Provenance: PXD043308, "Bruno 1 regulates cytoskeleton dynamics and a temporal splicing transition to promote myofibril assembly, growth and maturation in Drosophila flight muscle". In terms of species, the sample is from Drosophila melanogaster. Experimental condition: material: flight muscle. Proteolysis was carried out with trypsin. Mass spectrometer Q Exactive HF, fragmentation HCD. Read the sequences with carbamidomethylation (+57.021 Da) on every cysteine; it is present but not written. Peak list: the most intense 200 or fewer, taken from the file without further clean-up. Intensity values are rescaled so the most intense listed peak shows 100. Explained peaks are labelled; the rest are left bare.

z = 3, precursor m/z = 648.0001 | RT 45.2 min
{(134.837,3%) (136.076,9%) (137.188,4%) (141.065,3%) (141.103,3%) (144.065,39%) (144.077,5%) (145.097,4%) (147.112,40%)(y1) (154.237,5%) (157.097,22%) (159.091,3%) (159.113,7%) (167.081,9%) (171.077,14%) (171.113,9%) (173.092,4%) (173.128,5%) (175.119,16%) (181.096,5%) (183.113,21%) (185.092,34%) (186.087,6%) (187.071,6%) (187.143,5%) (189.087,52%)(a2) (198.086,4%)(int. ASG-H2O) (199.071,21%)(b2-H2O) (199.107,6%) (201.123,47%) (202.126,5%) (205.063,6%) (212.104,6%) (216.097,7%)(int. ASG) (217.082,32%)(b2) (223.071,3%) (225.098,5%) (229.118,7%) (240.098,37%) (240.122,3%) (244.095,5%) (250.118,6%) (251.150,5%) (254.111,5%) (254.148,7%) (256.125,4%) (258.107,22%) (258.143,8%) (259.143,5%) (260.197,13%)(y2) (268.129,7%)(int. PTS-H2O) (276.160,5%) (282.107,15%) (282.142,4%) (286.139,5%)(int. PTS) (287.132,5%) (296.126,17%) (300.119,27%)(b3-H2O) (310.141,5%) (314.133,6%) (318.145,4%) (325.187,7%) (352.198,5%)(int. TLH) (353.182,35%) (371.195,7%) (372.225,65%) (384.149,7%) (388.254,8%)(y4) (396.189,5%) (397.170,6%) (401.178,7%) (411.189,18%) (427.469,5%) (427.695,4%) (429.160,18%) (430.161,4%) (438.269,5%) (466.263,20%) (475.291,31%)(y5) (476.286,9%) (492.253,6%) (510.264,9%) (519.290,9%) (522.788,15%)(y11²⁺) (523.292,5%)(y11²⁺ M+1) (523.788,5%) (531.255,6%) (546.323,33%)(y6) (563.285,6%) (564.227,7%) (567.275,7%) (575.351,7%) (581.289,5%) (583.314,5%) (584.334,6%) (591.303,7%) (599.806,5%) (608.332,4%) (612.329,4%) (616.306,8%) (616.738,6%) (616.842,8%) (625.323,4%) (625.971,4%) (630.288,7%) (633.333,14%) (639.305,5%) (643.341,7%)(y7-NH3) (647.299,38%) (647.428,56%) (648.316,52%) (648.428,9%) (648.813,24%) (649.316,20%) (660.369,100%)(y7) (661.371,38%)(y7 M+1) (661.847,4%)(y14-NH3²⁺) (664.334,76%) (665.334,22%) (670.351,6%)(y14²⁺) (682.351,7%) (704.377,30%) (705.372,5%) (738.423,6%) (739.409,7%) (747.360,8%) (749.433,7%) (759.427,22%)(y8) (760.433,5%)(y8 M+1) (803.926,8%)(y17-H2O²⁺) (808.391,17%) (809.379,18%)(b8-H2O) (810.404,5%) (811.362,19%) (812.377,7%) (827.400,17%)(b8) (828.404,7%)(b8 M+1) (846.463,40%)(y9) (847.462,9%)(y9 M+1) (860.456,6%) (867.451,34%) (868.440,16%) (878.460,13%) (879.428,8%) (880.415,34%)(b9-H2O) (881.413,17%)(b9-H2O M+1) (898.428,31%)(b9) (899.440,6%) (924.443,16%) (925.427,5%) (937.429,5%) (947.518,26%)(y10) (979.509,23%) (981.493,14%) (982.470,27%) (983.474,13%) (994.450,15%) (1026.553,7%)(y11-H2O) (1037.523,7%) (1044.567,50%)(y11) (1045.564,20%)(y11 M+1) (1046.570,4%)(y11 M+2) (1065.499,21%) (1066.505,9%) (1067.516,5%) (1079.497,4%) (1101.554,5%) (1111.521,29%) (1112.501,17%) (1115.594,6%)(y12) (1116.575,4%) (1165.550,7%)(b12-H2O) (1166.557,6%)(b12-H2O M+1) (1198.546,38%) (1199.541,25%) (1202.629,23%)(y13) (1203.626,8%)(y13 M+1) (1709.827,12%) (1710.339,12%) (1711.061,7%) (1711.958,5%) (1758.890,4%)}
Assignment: DTTATLHSAPTSVNASGAIK, probability 99%
Modified residues: none
Monoisotopic mass: 1940.9803 Da
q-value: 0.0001